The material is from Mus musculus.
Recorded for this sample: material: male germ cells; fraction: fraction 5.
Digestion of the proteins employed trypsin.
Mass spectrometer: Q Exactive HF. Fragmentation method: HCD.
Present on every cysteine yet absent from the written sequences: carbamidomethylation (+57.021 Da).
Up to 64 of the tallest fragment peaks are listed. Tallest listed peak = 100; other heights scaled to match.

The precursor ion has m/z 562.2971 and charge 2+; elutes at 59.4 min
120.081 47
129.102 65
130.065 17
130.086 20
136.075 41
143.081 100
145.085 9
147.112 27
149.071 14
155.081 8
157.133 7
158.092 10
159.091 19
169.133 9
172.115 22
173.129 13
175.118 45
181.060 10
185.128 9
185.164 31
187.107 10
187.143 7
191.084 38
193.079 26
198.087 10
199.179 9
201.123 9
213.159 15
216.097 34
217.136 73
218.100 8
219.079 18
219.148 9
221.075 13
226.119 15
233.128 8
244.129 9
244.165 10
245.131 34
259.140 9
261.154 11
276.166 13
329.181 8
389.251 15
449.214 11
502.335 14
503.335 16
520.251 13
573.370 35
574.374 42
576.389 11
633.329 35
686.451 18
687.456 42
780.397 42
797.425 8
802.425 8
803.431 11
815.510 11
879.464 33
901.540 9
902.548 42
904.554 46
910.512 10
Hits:
  MIVFGGSLGSR: 0.90
Formula: C49H82N14O14S | Theoretical neutral mass: 1122.5856 Da | Bond coverage: 4 of 10 | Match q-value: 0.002 | From protein: F-box only protein 42 (Fbxo42, Q6PDJ6) | Location: 244-254 | Measured neutral mass: 1122.580 Da
Peak labels: [(120.081, "F immonium"), (158.092, "y1-NH3"), (175.118, "y1"), (217.136, "a2"), (245.131, "b2"), (633.329, "y7"), (780.397, "y8"), (879.464, "y9")]